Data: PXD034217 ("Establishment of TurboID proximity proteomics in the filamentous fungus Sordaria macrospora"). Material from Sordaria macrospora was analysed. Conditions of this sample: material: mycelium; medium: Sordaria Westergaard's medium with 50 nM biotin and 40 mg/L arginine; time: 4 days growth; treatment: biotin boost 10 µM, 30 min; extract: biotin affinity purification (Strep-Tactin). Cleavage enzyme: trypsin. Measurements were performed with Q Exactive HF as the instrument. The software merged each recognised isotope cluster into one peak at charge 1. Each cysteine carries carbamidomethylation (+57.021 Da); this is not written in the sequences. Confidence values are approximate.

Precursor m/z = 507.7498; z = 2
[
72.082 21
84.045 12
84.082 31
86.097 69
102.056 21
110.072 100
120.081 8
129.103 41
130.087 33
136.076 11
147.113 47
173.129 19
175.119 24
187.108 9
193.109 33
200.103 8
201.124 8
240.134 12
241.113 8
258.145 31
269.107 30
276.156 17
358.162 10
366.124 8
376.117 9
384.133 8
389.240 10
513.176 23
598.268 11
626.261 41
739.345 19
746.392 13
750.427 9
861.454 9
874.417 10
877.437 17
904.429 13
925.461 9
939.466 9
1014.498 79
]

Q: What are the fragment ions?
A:
147.113 y1
276.156 y2
389.240 y3
746.392 y6
877.437 y7
269.107 b2
384.133 b3
513.176 b4
626.261 b5
739.345 b6
129.103 y1-H2O
130.087 y1-NH3
258.145 y2-H2O
366.124 b3-H2O
241.113 a2
598.268 a5
1014.498 precursor
358.162 DEL internal
376.117 MDE internal
84.045 imm E-H2O
84.082 imm K-NH3
86.097 imm L/I
102.056 imm E
110.072 imm H

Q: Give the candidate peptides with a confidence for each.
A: HMDELLEK, 99%